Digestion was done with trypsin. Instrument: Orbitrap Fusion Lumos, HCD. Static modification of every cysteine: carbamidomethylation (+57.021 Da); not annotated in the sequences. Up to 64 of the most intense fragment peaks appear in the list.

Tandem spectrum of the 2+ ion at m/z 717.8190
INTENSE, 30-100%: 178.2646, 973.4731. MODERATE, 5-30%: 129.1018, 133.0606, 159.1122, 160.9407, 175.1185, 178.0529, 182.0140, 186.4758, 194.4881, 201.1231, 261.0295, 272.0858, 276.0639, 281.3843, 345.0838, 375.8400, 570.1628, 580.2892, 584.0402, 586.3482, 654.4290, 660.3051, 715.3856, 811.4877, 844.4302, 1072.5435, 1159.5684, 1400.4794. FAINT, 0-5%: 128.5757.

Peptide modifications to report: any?
No.

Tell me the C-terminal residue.
Arginine, symbol R.

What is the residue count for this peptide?
It has 11 residues.

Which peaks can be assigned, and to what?
175.1185 -> y1; 276.0639 -> b2; 345.0838 -> b3-H2O; 580.2892 -> y9 2+; 586.3482 -> y4; 660.3051 -> y10 2+; 715.3856 -> y5; 844.4302 -> y6; 973.4731 -> y7; 1072.5435 -> y8; 1159.5684 -> y9

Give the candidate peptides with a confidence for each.
DCSVEEEPWKR
Probability correct: 99%

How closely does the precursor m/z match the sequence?
From the calculated m/z, 717.8195, an error of -0.8 ppm follows.